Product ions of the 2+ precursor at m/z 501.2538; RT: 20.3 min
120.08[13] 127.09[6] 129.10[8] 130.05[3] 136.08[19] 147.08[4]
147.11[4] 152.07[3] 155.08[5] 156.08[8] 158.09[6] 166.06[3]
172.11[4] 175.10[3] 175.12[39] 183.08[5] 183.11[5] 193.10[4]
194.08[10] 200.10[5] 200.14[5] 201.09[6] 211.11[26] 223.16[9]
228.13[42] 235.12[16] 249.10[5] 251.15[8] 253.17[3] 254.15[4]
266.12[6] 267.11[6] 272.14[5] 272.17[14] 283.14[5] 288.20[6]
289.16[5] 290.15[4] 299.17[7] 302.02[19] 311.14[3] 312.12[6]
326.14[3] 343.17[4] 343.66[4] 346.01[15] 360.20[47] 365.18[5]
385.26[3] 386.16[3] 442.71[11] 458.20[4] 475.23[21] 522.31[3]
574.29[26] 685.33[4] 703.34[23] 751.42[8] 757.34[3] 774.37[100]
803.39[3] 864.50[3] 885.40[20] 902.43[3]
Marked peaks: 175.12 (y1 +R) | 289.16 (y2 +N) | 360.20 (y3 +A) | 475.23 (y4 +D) | 574.29 (y5 +V) | 703.34 (y6 +E) | 774.37 (y7 +A) | 902.43 (y8 +Q) | 228.13 (b2 +VQ) | 299.17 (b3 +A) | 158.09 (y1-NH3) | 272.14 (y2-NH3) | 343.17 (y3-NH3) | 458.20 (y4-NH3) | 685.33 (y6-H2O) | 343.66 (y6-NH3++) | 757.34 (y7-NH3) | 885.40 (y8-NH3) | 442.71 (y8-H2O++) | 211.11 (b2-NH3) | 200.14 (a2) | 172.11 (internal QA-CO) | 183.08 (internal AE-H2O) | 200.10 (internal QA) | 201.09 (internal AE)
Candidate: VQAEVDANR
Certainty: 99%
Modified residues: none
Formula: C40H68N14O16
Theoretical neutral mass: 1000.4938 Da
Error: -0.7 ppm
Matched intensity: 62%
Bonds covered: 8 of 8
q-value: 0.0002
Measured neutral mass: 1000.493 Da
Residues the ladder does not order: none

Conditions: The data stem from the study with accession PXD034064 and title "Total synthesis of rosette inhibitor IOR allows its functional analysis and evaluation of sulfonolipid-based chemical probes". The digest was prepared with trypsin.